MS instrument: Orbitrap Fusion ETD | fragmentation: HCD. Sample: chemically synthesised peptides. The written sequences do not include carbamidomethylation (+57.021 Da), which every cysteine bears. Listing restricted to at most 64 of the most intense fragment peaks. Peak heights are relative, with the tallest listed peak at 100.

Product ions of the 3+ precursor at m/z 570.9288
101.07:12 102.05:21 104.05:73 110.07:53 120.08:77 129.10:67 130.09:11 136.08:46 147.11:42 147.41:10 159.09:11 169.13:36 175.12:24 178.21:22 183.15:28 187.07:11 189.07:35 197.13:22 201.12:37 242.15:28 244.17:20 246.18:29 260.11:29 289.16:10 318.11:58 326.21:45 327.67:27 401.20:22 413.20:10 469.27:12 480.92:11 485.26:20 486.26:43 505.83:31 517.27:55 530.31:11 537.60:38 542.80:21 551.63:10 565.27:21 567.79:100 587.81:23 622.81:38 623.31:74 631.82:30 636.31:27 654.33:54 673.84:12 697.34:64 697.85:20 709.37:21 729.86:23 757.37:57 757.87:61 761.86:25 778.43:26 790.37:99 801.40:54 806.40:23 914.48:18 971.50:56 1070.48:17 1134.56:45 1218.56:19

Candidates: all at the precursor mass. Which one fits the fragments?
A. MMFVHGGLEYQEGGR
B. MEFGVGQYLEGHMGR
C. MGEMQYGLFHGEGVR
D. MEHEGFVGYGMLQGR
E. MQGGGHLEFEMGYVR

MGEMQYGLFHGEGVR, listed as C.

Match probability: 99%
What each peak is:
| m/z | ion |
|---|---|
| 101.07 | imm Q |
| 102.05 | imm E |
| 104.05 | imm M |
| 110.07 | imm H |
| 120.08 | imm F |
| 136.08 | imm Y |
| 175.12 | y1 |
| 187.07 | internal GE |
| 189.07 | b2 |
| 260.11 | internal MQ |
| 318.11 | b3 |
| 327.67 | y6²⁺ |
| 401.20 | y7²⁺ |
| 486.26 | y9²⁺ |
| 517.27 | y5 |
| 567.79 | y10²⁺ |
| 622.81 | y11-H2O²⁺ |
| 623.31 | y11-NH3²⁺ |
| 631.82 | y11²⁺ |
| 636.31 | y6-H2O |
| 654.33 | y6 |
| 697.34 | y12²⁺ |
| 697.85 | y12²⁺ 13C |
| 761.86 | y13²⁺ |
| 790.37 | y14²⁺ |
| 801.40 | y7 |
| 914.48 | y8 |
| 971.50 | y9 |
| 1134.56 | y10 |